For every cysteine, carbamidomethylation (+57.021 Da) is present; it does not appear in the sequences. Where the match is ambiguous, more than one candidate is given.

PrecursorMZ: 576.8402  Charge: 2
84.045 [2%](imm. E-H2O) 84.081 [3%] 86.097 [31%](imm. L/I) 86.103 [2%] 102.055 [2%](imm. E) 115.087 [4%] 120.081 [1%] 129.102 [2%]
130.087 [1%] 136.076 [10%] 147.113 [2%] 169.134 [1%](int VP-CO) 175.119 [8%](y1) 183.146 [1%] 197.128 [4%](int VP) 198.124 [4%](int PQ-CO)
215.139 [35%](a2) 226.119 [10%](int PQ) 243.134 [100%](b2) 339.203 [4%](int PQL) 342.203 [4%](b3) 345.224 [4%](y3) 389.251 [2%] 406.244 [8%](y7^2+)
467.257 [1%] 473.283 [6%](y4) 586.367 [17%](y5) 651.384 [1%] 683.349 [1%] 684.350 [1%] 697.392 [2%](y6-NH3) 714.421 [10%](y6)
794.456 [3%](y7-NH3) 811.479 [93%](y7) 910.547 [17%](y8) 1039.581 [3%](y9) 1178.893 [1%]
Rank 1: LEVPQLQGLR (high)
Molecular formula: C51H89N15O15
Monoisotopic mass: 1151.6663 Da
Matched intensity: 92%
Bond coverage: 8 of 9
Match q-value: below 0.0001

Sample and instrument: organism=Microbacterium sp. Recorded for this sample: strain: HG3. Peptides were produced with trypsin as the protease. Measured on Q Exactive HF.